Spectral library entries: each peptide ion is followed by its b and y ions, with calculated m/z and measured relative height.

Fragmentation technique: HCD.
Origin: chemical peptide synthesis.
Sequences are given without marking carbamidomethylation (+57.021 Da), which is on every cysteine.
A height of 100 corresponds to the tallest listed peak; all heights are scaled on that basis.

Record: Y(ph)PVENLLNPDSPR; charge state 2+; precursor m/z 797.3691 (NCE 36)
175.119=31.01 y1
272.172=18.01 y2
341.090=54.98 b2
343.167=4.00 y6(2+)
359.204=89.99 y3
440.158=15.00 b3
474.231=4.00 y4
569.201=14.00 b4
571.283=100.00 y5
683.244=14.00 b5
685.326=66.99 y6
796.328=12.00 b6
798.410=72.02 y7
911.495=37.01 y8
1025.537=72.02 y9
1154.580=95.02 y10
1253.648=27.00 y11
1322.566=12.00 b11

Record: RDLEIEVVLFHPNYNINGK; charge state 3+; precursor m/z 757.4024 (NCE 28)
147.113=5.00 y1
204.134=9.00 y2
318.177=8.00 y3
428.232=6.00 b7(2+)
460.235=4.00 y8(2+)
477.766=10.00 b8(2+)
528.765=8.00 y9(2+)
534.308=5.00 b9(2+)
545.304=1.00 y5
602.299=7.00 y10(2+)
627.346=1.00 b5
658.841=1.00 y11(2+)
676.372=16.00 b11(2+)
708.367=4.00 y6
756.389=8.00 b6
757.909=100.00 y13(2+)
781.920=2.00 b13(2+)
822.431=2.00 y14(2+)
855.457=10.00 b7
863.452=3.00 b14(2+)
919.463=37.01 y8
920.473=30.00 b15(2+)
954.525=11.00 b8
977.015=8.00 b16(2+)
1034.036=7.00 b17(2+)
1056.522=6.00 y9
1057.549=4.00 y18(2+)
1062.547=4.00 b18(2+)
1067.609=11.00 b9
1203.591=2.00 y10
1214.678=16.00 b10
1351.737=2.00 b11

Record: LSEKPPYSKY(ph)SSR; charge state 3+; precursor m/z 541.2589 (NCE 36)
175.119=3.00 y1
201.123=4.00 b2
262.151=1.00 y2
326.687=1.00 b6(2+)
349.183=3.00 y3
360.657=3.00 y5(2+)
404.173=5.00 y6(2+)
485.705=4.00 y7(2+)
534.232=26.00 y8(2+)
555.314=2.00 b5
582.758=100.00 y9(2+)
592.213=10.00 y4
646.805=9.00 y10(2+)
711.327=1.00 y11(2+)
720.308=5.00 y5
754.843=9.00 y12(2+)
807.340=12.00 y6
970.403=7.00 y7
1067.456=16.00 y8
1164.509=16.00 y9

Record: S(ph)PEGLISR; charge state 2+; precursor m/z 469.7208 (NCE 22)
175.119=6.00 y1
262.151=17.00 y2
265.058=8.00 b2
375.235=30.00 y3
386.222=48.00 y7(2+)
394.101=13.00 b3
451.122=2.00 b4
488.319=12.00 y4
545.341=100.00 y5
564.207=2.00 b5
674.383=24.00 y6
771.436=6.00 y7

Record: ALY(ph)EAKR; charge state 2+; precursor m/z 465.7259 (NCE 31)
175.119=28.00 y1
185.128=18.99 b2
303.214=6.00 y2
373.665=21.00 y5(2+)
374.251=14.00 y3
428.158=8.00 b3
430.207=56.98 y6(2+)
503.294=18.99 y4
557.201=6.00 b4
746.323=100.00 y5
859.407=7.00 y6